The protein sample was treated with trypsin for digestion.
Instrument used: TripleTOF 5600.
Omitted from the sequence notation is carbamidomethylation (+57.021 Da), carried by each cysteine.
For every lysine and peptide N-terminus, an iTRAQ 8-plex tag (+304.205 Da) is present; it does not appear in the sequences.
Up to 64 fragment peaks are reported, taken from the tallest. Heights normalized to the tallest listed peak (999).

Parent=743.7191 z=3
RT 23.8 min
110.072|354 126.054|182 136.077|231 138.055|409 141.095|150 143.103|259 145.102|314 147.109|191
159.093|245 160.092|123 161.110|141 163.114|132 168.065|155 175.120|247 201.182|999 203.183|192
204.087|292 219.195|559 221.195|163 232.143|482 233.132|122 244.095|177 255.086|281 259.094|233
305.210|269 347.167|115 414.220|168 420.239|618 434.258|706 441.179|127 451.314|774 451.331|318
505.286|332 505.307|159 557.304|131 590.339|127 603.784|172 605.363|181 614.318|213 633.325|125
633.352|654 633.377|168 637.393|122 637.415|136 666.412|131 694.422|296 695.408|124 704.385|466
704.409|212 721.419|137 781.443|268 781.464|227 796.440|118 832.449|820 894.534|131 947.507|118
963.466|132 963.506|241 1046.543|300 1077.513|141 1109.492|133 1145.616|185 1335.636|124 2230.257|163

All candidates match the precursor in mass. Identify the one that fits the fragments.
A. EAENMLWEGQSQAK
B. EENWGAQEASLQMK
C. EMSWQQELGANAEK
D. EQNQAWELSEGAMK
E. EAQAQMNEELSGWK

Option E: EAQAQMNEELSGWK.

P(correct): 99%
Ions assigned: 159.093 imm. W, 305.210 intact tag, 434.258 b1, 451.314 y1, 505.286 b2, 605.363 a3, 633.352 b3, 637.393 y2, 694.422 y3, 704.385 b4, 781.443 y4, 832.449 b5, 894.534 y5, 963.506 b6, 1077.513 b7, 1335.636 b9